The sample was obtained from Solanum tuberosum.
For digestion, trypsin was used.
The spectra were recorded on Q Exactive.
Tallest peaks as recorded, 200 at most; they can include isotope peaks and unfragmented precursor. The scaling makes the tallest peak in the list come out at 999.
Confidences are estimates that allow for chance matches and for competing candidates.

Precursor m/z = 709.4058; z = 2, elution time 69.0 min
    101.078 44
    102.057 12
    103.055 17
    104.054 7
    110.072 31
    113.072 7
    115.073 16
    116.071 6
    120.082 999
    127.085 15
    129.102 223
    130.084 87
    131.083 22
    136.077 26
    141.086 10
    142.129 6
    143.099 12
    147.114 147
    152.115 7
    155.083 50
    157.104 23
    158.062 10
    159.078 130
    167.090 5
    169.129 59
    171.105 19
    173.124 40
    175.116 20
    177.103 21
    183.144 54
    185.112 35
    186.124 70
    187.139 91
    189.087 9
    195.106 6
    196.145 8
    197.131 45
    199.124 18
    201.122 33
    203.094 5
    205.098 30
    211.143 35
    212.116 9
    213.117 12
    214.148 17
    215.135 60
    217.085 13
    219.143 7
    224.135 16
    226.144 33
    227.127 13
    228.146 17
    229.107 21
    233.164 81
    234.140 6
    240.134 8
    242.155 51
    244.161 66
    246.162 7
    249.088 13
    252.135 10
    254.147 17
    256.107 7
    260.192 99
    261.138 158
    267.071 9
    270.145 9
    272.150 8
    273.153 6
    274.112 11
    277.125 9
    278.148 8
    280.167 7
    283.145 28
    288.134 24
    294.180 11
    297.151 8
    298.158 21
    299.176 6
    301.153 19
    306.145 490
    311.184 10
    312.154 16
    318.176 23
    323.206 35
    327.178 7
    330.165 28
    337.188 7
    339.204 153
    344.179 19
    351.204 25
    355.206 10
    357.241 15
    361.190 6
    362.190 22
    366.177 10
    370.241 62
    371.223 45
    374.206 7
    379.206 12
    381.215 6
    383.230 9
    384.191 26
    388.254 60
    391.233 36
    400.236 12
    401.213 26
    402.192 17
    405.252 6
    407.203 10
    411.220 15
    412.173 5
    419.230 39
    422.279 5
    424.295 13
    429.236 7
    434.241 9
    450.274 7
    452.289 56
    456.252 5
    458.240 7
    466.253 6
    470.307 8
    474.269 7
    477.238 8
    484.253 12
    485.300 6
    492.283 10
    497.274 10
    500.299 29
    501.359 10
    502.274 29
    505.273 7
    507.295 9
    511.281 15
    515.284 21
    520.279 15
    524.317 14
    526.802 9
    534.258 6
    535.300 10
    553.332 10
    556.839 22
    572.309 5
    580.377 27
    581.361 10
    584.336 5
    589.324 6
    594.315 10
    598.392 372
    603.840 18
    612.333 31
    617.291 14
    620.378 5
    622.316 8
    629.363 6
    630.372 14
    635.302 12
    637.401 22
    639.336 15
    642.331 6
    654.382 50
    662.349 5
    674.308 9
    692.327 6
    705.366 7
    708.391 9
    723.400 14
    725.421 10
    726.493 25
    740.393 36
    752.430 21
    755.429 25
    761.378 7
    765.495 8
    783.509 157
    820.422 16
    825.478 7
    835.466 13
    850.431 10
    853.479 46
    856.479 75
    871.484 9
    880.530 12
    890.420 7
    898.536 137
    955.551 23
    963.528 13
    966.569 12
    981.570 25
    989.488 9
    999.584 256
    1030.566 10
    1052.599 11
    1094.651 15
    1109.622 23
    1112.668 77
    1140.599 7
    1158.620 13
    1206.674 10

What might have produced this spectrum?
TGFLTDGKPIQLK
Confidence: 0.99

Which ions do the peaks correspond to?
120.08,imm F
306.15,b3
598.39,y5
999.58,y9
129.10,y1-H2O
783.51,y7
339.20,int. PIQ
147.11,y1
898.54,y8
159.08,b2
130.08,y1-NH3
1112.67,y10
186.12,int. GK
388.25,y3
452.29,int. PIQL
419.23,b4
391.23,a4
211.14,int. PI
205.10,int. GF
500.30,y9²⁺
330.17,int. LTD
981.57,y9-H2O
726.49,y6
288.13,b3-H2O
131.08,a2
556.84,y10²⁺
177.10,int. GF-CO
301.15,int. DGK
312.15,int. LTD-H2O
820.42,b8
520.28,b5
1094.65,y10-H2O
617.29,b6-H2O
630.37,y11²⁺
1158.62,b11
880.53,y8-H2O
635.30,b6
581.36,y5-NH3
1030.57,b10
492.28,a5
674.31,b7-H2O
477.24,int. FLTD
278.15,a3
1140.60,b11-H2O
692.33,b7

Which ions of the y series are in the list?
y1, y3, y5, y6, y7, y8, y9, y10 and y11.

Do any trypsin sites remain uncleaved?
Zero.

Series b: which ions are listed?
b2, b3, b4, b5, b6, b7, b8, b10 and b11.

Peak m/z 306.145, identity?
At m/z 306.145: b3, corresponding to the first 3 residues (TGF), charge 1+.